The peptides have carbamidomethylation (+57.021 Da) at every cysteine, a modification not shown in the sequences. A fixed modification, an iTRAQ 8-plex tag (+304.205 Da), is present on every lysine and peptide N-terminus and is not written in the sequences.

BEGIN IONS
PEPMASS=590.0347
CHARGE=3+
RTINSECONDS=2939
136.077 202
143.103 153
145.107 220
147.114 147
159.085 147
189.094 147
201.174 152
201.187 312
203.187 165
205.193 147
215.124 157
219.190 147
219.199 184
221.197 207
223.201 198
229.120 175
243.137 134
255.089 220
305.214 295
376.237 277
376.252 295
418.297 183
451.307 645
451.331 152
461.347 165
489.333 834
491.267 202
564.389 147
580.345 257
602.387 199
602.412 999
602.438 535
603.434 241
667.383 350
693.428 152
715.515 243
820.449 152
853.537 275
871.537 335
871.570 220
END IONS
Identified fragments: {"602.412": "b_3", "489.333": "b_2", "667.383": "y_3", "305.214": "whole tag", "376.252": "b_1", "715.515": "b_4", "871.570": "b_6-H2O", "461.347": "a_2"}
Proposed peptide: ALLLSSVLSEK
P(correct): 90%
Monoisotopic mass: 1767.0967 Da
Precursor mass error: -8.2 ppm
Share of listed intensity explained: 33%
Source protein: C2H2-type domain-containing protein (ZEB2, A0ABI7XN12)
Order taken from the database: S5-L8, S9-K11

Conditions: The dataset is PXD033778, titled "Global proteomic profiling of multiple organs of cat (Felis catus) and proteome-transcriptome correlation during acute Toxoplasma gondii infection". Species: Felis catus. The sample: time: 7 days post-infection. Digestion: trypsin. What were the spectra measured on? TripleTOF 5600.